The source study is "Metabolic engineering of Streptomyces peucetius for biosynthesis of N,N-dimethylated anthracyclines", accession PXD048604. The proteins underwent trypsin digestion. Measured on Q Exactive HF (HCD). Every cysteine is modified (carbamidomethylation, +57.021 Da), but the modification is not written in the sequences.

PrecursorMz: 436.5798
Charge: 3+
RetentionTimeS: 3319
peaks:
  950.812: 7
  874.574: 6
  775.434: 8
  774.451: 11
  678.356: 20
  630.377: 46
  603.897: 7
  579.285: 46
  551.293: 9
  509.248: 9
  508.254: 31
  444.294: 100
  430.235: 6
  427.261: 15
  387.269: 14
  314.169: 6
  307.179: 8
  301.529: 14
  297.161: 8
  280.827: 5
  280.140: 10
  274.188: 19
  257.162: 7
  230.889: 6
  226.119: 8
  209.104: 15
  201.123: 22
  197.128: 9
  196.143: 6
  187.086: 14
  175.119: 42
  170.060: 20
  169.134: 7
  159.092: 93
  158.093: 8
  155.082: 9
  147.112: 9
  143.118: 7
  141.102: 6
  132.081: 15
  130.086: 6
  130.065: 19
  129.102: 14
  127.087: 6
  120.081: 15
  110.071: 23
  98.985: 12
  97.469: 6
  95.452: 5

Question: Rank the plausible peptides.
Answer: {"DLAHAAVWGLVR": "99%"}

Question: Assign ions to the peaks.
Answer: 110.071 is H immonium; 158.093 is y(1)-NH3; 159.092 is W immonium; 175.119 is y(1); 201.123 is a(2); 209.104 is internal AH; 257.162 is y(2)-NH3; 274.188 is y(2); 280.140 is internal AHA; 307.179 is y(5)-NH3++; 387.269 is y(3); 427.261 is y(4)-NH3; 444.294 is y(4); 508.254 is b(5); 551.293 is a(6); 579.285 is b(6); 630.377 is y(5); 678.356 is b(7)